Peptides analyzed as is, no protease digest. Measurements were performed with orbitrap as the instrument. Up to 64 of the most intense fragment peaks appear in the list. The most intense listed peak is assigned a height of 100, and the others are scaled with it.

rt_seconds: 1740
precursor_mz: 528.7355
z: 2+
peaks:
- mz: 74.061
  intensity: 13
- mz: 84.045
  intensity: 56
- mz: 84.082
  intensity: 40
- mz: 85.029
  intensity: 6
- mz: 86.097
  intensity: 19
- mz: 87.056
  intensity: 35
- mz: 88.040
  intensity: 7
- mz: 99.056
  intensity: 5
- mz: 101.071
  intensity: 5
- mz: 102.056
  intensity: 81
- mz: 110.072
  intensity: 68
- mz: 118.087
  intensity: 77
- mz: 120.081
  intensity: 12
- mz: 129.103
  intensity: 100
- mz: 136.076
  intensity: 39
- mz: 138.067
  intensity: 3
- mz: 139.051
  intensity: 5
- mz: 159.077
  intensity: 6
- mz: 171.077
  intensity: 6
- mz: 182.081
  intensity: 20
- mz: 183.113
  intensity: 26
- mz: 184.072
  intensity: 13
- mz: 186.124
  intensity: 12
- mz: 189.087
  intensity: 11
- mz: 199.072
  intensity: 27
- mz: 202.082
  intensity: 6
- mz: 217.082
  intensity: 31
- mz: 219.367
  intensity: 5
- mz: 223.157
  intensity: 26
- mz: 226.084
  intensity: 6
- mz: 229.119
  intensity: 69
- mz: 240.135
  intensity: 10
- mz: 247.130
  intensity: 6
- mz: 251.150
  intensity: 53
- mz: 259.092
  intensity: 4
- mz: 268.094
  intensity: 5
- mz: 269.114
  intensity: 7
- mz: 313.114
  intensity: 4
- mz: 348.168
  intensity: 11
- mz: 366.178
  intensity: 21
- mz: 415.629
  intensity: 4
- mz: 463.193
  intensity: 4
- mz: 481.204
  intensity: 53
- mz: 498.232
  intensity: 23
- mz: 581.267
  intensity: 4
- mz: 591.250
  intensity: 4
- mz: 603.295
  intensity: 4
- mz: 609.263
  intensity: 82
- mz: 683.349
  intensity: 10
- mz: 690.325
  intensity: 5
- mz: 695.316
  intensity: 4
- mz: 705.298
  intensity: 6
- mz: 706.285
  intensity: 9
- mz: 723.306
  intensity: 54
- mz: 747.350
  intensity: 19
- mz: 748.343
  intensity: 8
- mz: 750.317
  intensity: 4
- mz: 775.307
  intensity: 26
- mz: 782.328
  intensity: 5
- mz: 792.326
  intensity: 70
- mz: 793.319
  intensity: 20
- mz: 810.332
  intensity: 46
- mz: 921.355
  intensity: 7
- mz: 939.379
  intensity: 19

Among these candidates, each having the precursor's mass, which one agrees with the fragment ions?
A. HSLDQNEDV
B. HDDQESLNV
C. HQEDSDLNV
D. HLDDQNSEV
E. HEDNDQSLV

Final answer: D, HLDDQNSEV. Matched b and y ions by option: 4 for A, 3 for B, 2 for C, 9 for D and 2 for E.

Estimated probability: 99%
Peak annotations: 84.045 imm E-H2O, 86.097 imm L/I, 87.056 imm N, 88.040 imm D, 101.071 imm Q, 102.056 imm E, 110.072 imm H, 118.087 y1, 184.072 internal NS-H2O, 189.087 internal SE-CO, 199.072 internal SE-H2O, 202.082 internal NS, 217.082 internal SE, 223.157 a2, 229.119 y2-H2O, 247.130 y2, 251.150 b2, 348.168 b3-H2O, 366.178 b3, 463.193 b4-H2O, 481.204 b4, 581.267 a5, 591.250 b5-H2O, 609.263 b5, 695.316 a6, 705.298 b6-H2O, 706.285 b6-NH3, 723.306 b6, 792.326 b7-H2O, 793.319 b7-NH3, 810.332 b7, 939.379 b8